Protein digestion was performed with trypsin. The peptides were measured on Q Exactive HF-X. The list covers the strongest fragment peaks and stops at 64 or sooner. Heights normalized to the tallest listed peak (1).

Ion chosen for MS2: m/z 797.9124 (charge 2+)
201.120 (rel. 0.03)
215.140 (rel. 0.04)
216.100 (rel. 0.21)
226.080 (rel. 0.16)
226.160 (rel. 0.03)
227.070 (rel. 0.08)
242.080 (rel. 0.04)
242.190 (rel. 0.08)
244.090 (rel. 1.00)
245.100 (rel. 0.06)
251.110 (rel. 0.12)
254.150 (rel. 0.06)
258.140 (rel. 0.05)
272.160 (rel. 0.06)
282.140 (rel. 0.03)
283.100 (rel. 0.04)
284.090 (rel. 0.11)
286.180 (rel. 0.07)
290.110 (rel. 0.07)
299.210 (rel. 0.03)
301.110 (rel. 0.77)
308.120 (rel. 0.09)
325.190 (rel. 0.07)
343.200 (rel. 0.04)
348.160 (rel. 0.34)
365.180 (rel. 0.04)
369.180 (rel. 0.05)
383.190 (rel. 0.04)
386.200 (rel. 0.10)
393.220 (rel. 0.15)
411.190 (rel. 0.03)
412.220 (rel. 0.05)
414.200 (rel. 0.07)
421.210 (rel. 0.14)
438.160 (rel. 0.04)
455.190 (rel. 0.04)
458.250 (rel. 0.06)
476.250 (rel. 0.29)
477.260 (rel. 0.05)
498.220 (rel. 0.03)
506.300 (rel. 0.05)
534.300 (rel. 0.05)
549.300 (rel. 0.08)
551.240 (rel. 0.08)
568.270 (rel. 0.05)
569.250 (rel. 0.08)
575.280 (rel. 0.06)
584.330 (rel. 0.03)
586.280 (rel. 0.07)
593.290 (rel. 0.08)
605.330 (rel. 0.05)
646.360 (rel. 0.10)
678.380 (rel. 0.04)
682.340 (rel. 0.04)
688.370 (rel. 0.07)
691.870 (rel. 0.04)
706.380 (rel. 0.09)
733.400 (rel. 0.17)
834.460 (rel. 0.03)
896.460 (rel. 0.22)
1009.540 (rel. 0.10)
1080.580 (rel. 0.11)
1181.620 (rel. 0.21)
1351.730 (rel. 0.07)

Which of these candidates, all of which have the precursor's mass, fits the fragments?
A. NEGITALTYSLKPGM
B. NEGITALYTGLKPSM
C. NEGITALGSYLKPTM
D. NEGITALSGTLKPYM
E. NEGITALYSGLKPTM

E

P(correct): 99%
Ion assignments:
- internal IT, 215.140
- a2, 216.100
- b2-18, 226.080
- b2-17, 227.070
- b2, 244.090
- y2, 251.110
- internal GIT-18, 254.150
- internal GIT, 272.160
- b3-18, 283.100
- b3-17, 284.090
- internal GLK, 299.210
- b3, 301.110
- internal GITA, 343.200
- y3, 348.160
- b4, 414.200
- internal LYSG, 421.210
- y4-18, 458.250
- y4, 476.250
- b5-17, 498.220
- b6-18, 568.270
- b6-17, 569.250
- b6, 586.280
- y6, 646.360
- b7-17, 682.340
- y7, 733.400
- y8, 896.460
- y9, 1009.540
- y10, 1080.580
- y11, 1181.620
- y13, 1351.730